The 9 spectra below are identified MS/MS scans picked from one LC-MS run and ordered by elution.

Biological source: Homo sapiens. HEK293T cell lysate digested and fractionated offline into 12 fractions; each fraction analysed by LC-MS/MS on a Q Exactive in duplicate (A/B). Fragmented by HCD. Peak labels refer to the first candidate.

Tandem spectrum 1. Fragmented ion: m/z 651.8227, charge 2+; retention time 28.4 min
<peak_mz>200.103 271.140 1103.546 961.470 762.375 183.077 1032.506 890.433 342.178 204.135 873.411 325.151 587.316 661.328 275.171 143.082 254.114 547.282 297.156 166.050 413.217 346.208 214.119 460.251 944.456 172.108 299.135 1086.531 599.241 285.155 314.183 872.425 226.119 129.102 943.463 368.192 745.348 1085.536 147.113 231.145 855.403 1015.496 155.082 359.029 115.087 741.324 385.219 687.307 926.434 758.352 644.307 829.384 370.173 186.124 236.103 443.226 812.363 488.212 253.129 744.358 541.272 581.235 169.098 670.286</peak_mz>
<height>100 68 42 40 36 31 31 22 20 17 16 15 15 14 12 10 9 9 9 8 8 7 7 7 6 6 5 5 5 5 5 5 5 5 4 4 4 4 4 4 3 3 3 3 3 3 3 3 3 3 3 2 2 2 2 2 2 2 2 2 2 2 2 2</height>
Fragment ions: 147.113 is y1, 204.135 is y2, 275.171 is y3, 346.208 is y4, 460.251 is y5, 547.282 is y6, 661.328 is y7, 762.375 is y8, 890.433 is y9, 961.470 is y10, 1032.506 is y11, 1103.546 is y12, 200.103 is b2, 271.140 is b3, 342.178 is b4, 413.217 is b5, 541.272 is b6, 129.102 is y1-H2O, 186.124 is y2-H2O, 443.226 is y5-NH3, 644.307 is y7-NH3, 744.358 is y8-H2O, 745.348 is y8-NH3, 872.425 is y9-H2O, 873.411 is y9-NH3, 943.463 is y10-H2O, 1085.536 is y12-H2O, 183.077 is b2-NH3, 253.129 is b3-H2O, 254.114 is b3-NH3, 325.151 is b4-NH3, 172.108 is a2, 314.183 is a4, 385.219 is a5, 115.087 is internal AA-CO, 143.082 is internal AA, 214.119 is internal AAA
Ranking: {"AQAAAQTNSNAAGK": 0.99}
Theoretical neutral mass: 1301.6324 Da

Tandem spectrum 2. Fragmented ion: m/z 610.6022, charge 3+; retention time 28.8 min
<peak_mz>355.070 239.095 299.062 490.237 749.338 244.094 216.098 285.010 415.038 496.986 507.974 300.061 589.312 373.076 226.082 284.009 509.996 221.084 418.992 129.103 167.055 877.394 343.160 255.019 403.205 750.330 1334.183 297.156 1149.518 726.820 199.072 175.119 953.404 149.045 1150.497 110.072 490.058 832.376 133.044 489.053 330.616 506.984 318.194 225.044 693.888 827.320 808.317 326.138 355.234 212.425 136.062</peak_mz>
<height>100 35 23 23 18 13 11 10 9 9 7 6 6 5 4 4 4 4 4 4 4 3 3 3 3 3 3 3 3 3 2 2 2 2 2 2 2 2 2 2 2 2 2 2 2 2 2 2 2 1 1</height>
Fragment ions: 175.119 is y1, 403.205 is y3, 490.237 is y4, 589.312 is y5, 749.338 is y6, 877.394 is y7, 1149.518 is y10, 244.094 is b2, 343.160 is b3, 953.404 is b9, 226.082 is b2-H2O, 326.138 is b3-NH3, 750.330 is b7-H2O, 216.098 is a2, 110.072 is immonium H, 133.044 is immonium C(cam)
Ranking: {"NEVNSHSNAQC[Carbamidomethyl]VSNNR": 0.99}
Theoretical neutral mass: 1828.7871 Da

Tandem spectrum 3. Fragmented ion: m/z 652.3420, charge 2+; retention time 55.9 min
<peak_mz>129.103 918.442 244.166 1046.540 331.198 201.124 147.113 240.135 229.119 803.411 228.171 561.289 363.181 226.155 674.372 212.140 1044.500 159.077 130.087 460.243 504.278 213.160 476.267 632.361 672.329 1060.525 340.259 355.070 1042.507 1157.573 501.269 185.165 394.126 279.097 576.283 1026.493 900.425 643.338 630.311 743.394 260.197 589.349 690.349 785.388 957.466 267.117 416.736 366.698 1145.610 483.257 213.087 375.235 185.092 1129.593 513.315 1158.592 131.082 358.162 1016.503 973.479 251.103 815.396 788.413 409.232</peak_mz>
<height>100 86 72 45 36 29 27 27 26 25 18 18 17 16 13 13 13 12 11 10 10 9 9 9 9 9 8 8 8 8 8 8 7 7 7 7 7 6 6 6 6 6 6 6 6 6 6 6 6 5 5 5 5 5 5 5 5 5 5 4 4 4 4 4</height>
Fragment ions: 147.113 is y1, 244.166 is y2, 331.198 is y3, 460.243 is y4, 561.289 is y5, 674.372 is y6, 803.411 is y7, 918.442 is y8, 1046.540 is y9, 1145.610 is y10, 159.077 is b2, 501.269 is b5, 630.311 is b6, 743.394 is b7, 973.479 is b9, 1060.525 is b10, 1157.573 is b11, 129.103 is y1-H2O, 130.087 is y1-NH3, 226.155 is y2-H2O, 900.425 is y8-H2O, 240.135 is b3-H2O, 483.257 is b5-H2O, 1042.507 is b10-H2O, 131.082 is a2, 643.338 is precursor-H2O++, 185.092 is internal SP, 201.124 is internal TV, 228.171 is internal VK, 358.162 is internal DEL
Ranking: {"GTVKDELTESPK": 0.99}
Theoretical neutral mass: 1302.6667 Da

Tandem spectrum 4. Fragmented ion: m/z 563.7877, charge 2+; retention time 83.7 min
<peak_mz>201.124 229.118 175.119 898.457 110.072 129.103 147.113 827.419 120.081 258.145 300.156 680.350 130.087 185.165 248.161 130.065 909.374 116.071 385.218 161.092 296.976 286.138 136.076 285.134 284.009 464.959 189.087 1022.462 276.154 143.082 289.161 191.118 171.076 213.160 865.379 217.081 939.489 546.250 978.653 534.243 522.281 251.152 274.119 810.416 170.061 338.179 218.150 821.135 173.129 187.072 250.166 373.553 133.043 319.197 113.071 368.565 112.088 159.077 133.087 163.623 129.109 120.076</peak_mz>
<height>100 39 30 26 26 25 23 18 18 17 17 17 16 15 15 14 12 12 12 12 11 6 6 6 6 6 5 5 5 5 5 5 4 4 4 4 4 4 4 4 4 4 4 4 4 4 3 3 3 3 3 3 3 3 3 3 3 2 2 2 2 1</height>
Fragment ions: 147.113 is y1, 248.161 is y2, 385.218 is y3, 522.281 is y4, 680.350 is y6, 827.419 is y7, 898.457 is y8, 229.118 is b2, 300.156 is b3, 129.103 is y1-H2O, 130.087 is y1-NH3, 201.124 is a2, 159.077 is internal GT, 110.072 is immonium H, 120.081 is immonium F
Ranking: {"DIAFGTHHTK": 0.99}
Theoretical neutral mass: 1125.5567 Da

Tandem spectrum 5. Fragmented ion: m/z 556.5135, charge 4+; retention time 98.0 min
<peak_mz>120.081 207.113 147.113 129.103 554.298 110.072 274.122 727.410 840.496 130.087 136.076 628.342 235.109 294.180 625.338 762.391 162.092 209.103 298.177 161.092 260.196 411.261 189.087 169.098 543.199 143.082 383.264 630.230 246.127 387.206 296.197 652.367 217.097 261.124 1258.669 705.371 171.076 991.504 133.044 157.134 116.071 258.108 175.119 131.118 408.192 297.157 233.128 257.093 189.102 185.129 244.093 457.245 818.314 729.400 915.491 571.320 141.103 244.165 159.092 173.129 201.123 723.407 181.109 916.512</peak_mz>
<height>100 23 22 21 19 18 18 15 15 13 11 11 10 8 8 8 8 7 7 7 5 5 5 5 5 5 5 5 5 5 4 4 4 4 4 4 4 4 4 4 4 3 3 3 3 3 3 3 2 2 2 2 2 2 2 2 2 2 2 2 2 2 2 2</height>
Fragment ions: 147.113 is y1, 294.180 is y2, 457.245 is y3, 554.298 is y4, 625.338 is y5, 762.391 is y6, 991.504 is y8, 1258.669 is y11, 235.109 is b2, 129.103 is y1-H2O, 130.087 is y1-NH3, 217.097 is b2-H2O, 207.113 is a2, 141.103 is internal AP-CO, 161.092 is internal ST-CO, 169.098 is internal AP, 171.076 is internal ST-H2O, 173.129 is internal VT-CO, 181.109 is internal HA-CO, 189.087 is internal ST, 201.123 is internal VT, 209.103 is internal HA, 233.128 is internal PY-CO, 261.124 is internal PY, 408.192 is internal PYF, 110.072 is immonium H, 120.081 is immonium F, 133.044 is immonium C(cam), 136.076 is immonium Y
Ranking: {"FSTSSSC[Carbamidomethyl]HAPAVTQHAPYFK": 0.90}
Theoretical neutral mass: 2222.0215 Da

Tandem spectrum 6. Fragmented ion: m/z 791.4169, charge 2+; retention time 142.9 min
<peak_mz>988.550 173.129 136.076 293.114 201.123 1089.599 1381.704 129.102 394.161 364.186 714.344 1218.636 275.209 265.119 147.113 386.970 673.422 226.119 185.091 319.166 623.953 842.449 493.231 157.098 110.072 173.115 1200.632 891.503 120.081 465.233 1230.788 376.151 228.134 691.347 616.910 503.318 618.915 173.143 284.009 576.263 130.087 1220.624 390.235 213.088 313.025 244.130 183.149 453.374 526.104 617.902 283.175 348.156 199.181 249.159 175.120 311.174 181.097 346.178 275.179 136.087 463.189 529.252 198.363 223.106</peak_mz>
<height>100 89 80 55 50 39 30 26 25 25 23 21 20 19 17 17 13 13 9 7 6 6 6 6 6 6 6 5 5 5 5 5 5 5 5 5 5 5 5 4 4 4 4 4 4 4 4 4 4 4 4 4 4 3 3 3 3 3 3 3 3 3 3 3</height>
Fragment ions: 147.113 is y1, 275.209 is y2, 390.235 is y3, 503.318 is y4, 673.422 is y6, 891.503 is y8, 988.550 is y9, 1089.599 is y10, 1218.636 is y11, 1381.704 is y12, 691.347 is y12++, 201.123 is b2, 364.186 is b3, 493.231 is b4, 129.102 is y1-H2O, 130.087 is y1-NH3, 1200.632 is y11-H2O, 346.178 is b3-H2O, 576.263 is b5-H2O, 173.129 is a2, 465.233 is a4, 157.098 is internal PS-CO, 185.091 is internal PS, 244.130 is internal DK, 265.119 is internal YE-CO, 293.114 is internal YE, 376.151 is internal YET-H2O, 394.161 is internal YET, 136.076 is immonium Y
Ranking: {"SIYETPSMGLLDKK": 0.99}
Theoretical neutral mass: 1580.8120 Da

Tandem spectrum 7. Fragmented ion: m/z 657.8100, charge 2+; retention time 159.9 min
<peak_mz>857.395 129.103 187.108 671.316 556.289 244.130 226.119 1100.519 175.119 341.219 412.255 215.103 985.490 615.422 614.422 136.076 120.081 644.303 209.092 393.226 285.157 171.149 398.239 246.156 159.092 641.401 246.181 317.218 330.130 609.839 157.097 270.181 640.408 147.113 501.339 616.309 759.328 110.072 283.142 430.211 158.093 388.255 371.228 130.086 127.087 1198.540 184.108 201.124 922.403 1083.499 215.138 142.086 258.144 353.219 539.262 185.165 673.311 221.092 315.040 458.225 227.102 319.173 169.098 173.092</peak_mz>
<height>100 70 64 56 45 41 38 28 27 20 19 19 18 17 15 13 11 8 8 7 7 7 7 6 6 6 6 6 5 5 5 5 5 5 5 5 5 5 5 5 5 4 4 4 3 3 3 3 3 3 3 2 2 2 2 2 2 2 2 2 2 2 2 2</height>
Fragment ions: 175.119 is y1, 246.156 is y2, 393.226 is y3, 556.289 is y4, 671.316 is y5, 857.395 is y6, 985.490 is y7, 1100.519 is y8, 215.103 is b2, 330.130 is b3, 458.225 is b4, 644.303 is b5, 759.328 is b6, 922.403 is b7, 158.093 is y1-NH3, 539.262 is y4-NH3, 1083.499 is y8-NH3, 187.108 is a2, 616.309 is a5, 244.130 is internal DK, 430.211 is internal DKW, 120.081 is immonium F, 136.076 is immonium Y, 159.092 is immonium W
Ranking: {"DVDKWDYFAR": 0.99}
Theoretical neutral mass: 1313.6041 Da

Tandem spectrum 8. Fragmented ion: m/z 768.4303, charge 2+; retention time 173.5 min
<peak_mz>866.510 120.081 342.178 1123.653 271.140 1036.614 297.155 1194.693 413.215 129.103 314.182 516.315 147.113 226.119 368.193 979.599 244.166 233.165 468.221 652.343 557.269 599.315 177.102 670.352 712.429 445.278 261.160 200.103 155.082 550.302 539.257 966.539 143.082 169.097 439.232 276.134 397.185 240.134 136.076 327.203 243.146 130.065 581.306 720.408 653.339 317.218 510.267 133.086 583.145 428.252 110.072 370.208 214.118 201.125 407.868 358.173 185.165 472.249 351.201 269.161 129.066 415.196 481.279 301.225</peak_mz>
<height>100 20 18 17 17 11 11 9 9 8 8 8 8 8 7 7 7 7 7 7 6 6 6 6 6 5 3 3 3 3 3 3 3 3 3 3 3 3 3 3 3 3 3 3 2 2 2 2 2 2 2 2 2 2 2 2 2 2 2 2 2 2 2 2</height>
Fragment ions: 147.113 is y1, 317.218 is y3, 445.278 is y4, 516.315 is y5, 712.429 is y7, 866.510 is y9, 979.599 is y10, 1036.614 is y11, 1123.653 is y12, 1194.693 is y13, 143.082 is b2, 214.118 is b3, 271.140 is b4, 342.178 is b5, 413.215 is b6, 557.269 is b8, 670.352 is b9, 129.103 is y1-H2O, 428.252 is y4-NH3, 539.257 is b8-H2O, 652.343 is b9-H2O, 243.146 is a4, 314.182 is a5, 129.066 is internal AG, 155.082 is internal PG, 200.103 is internal AQ, 351.201 is internal PGPV, 370.208 is internal AQGL, 550.302 is internal PGPVAQ
Ranking: {"AAAGAASGLPGPVAQGLK": 0.99}
Theoretical neutral mass: 1534.8467 Da

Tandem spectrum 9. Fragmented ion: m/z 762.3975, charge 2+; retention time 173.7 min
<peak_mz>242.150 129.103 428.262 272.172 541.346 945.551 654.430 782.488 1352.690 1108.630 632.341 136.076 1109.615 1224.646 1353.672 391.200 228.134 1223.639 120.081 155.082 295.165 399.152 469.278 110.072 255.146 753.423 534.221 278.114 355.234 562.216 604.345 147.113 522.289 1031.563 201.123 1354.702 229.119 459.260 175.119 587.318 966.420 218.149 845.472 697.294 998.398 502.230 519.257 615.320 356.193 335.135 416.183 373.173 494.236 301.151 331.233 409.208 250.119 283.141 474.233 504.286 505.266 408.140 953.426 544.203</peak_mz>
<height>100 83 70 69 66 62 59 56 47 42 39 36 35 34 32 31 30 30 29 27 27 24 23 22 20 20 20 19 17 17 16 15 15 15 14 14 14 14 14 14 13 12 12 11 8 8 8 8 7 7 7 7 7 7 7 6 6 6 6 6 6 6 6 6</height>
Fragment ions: 175.119 is y1, 272.172 is y2, 428.262 is y4, 541.346 is y5, 654.430 is y6, 782.488 is y7, 945.551 is y8, 1223.639 is y10, 1352.690 is y11, 301.151 is b2, 255.146 is y2-NH3, 283.141 is b2-H2O, 399.152 is b3-NH3, 562.216 is b4-NH3, 966.420 is b7-NH3, 242.150 is internal QI, 355.234 is internal QIL, 408.140 is internal EDY, 136.076 is immonium Y, 1224.646 is y10 iso1
Ranking: {"[Carbamyl]-KEDYYQILGVPR": 0.99}
Theoretical neutral mass: 1522.7780 Da